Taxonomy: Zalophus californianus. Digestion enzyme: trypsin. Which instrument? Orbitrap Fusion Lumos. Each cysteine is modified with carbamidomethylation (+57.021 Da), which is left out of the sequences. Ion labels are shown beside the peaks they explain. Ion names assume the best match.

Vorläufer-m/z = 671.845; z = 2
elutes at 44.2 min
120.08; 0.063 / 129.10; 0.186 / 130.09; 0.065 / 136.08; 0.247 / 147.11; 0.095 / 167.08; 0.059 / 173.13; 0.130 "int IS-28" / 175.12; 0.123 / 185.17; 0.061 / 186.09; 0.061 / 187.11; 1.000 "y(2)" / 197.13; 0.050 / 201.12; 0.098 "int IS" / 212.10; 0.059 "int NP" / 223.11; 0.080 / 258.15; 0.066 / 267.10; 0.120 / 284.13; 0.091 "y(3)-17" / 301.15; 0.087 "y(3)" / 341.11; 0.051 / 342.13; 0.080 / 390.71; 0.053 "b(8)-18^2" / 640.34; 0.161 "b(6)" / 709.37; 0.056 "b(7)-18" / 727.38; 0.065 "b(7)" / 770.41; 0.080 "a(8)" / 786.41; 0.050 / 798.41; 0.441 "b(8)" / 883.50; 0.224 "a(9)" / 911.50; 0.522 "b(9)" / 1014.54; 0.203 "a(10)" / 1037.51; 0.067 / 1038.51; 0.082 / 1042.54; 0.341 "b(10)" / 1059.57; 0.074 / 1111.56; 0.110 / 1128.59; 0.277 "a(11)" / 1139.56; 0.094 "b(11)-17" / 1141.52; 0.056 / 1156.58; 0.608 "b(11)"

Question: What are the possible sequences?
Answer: {"RPISADSAIMNPA": 0.99}